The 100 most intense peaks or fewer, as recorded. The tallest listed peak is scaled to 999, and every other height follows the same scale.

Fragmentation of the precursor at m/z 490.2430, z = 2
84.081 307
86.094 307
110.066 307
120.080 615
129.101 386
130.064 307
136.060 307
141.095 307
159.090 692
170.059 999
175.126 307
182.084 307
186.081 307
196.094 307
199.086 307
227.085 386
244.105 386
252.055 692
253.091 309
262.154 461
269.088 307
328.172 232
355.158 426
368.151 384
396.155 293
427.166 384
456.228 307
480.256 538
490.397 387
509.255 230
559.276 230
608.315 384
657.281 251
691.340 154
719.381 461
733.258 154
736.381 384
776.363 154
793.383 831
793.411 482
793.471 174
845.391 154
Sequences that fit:
- WGQQAFSR (confidence 99%)
Modified residues: none
Mass error: +4.4 ppm
Explained intensity: 28%
Cleavages seen: 5 of 7
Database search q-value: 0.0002
Neutral mass: 978.471 Da
Ion assignments:
| m/z | ion |
|---|---|
| 120.080 | imm. F |
| 159.090 | imm. W |
| 244.105 | b2 |
| 262.154 | y2 |
| 480.256 | y4 |
| 608.315 | y5 |
| 736.381 | y6 |
| 776.363 | y7-NH3 |
| 793.383 | y7 |

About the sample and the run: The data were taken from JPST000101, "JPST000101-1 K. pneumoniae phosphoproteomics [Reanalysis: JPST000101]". The sample was sourced from Klebsiella pneumoniae. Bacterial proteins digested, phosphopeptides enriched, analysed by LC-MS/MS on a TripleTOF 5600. The protein sample was treated with trypsin for digestion. The instrument was TripleTOF 5600.